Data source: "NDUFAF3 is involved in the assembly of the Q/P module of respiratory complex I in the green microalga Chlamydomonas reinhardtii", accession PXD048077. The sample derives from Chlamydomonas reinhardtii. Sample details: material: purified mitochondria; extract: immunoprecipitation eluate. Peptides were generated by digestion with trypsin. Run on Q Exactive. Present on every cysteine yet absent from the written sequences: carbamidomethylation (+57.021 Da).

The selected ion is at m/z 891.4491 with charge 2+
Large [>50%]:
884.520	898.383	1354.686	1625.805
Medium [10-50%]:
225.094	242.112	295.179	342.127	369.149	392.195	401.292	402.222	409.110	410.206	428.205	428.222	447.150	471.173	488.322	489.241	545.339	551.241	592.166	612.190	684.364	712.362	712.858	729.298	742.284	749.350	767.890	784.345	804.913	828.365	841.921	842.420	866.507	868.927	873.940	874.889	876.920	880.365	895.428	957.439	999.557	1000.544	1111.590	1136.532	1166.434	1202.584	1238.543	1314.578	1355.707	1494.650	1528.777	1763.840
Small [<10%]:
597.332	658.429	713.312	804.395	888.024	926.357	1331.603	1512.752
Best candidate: VGPSSPEEDPEIGSILR
P(correct): 0.99
PTMs: none
Error: -0.4 ppm
Share of listed intensity explained: 46%
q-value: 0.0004
Neutral mass: 1780.884 Da
Labelled peaks: y_15 = 1625.805; y_8 = 884.520; y_12 = 1354.686; b_9 = 898.383; y_5 = 545.339; b_5-H2O = 410.206; b_9-H2O = 880.365; y_9 = 999.557; y_13-NH3^2 = 712.858; y_4 = 488.322; y_16^2 = 841.921; y_13-H2O^2 = 712.362; internal PEED = 471.173; y_14 = 1528.777; y_3 = 401.292; y_8-H2O = 866.507; y_10-NH3 = 1111.590; b_5 = 428.222; y_15-H2O^2 = 804.395; y_6 = 658.429; internal PEIGSI = 597.332